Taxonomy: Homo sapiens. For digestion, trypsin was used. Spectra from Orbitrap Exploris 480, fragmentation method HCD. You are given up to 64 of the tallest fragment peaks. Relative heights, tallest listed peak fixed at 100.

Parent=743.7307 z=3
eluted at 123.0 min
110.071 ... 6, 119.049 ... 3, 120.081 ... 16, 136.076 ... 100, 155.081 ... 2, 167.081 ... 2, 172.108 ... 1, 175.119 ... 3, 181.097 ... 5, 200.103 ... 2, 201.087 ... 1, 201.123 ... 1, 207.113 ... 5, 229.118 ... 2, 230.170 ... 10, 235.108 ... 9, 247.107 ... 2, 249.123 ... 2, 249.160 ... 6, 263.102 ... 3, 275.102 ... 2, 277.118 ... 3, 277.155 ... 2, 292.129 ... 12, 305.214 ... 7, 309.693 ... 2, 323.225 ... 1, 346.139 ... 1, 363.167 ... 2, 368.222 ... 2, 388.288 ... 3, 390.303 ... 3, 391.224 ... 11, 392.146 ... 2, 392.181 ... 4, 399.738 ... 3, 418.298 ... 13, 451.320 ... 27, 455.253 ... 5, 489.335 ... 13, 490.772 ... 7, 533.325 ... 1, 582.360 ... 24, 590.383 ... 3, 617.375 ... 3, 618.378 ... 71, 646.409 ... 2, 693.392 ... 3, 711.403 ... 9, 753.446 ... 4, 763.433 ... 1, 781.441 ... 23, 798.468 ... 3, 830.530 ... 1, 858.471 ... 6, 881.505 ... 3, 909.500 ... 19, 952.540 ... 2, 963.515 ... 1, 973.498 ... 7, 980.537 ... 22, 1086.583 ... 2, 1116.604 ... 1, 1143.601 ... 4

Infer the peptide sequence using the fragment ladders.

The 3+ precursor ion, m/z 743.7307, has neutral mass 2228.170 Da.

y ladder, read from the C-terminal end, beginning with water plus a proton (19.018):
y1 451.320: +432.302 = K(+304.21)
y2 582.360: +131.040 = M
y3 711.403: +129.043 = E
y4 858.471: +147.068 = F
y5 973.498: +115.027 = D
y6 1086.583: +113.085 = L/I
Last y ion to whole peptide (MH+): 1142.59 = a gap (residues unknown)

Stepping through the b ions from the N-terminus, beginning from a proton (1.007):
b1 418.298: +417.291 = L/I with the terminal +304.21
b2 489.335: +71.037 = A
b3 618.378: +129.043 = E
b4 781.441: +163.063 = Y
b5 909.500: +128.059 = Q
b6 980.537: +71.037 = A
b7 1143.601: +163.064 = Y

[TMTpro]-LAEYQAYIDFEMK[TMTpro] is the matched peptide, and its calculated mass is 2228.168 Da. These steps cannot tell L from I.

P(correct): 99%
Matched peaks: y1 = 451.320, y2 = 582.360, y3 = 711.403, y4 = 858.471, y5 = 973.498, y6 = 1086.583, b1 = 418.298, b2 = 489.335, b3 = 618.378, b4 = 781.441, b5 = 909.500, b6 = 980.537, b7 = 1143.601, y3-H2O = 693.392, b4-H2O = 763.433, b6-NH3 = 963.515, a1 = 390.303, a3 = 590.383, a4 = 753.446, a5 = 881.505, a6 = 952.540, internal-QA-CO = 172.108, internal-QA = 200.103, internal-AE = 201.087, internal-ID-CO = 201.123, internal-AY-CO = 207.113, internal-ID = 229.118, internal-AY = 235.108, internal-FE-CO = 249.123, internal-YI-CO = 249.160, internal-DF = 263.102, internal-FE = 277.118, internal-YI = 277.155, internal-YQ = 292.129, internal-YQA = 363.167, internal-DFE = 392.146, internal-YID = 392.181, imm F = 120.081, imm Y = 136.076, cleaved tag = 305.214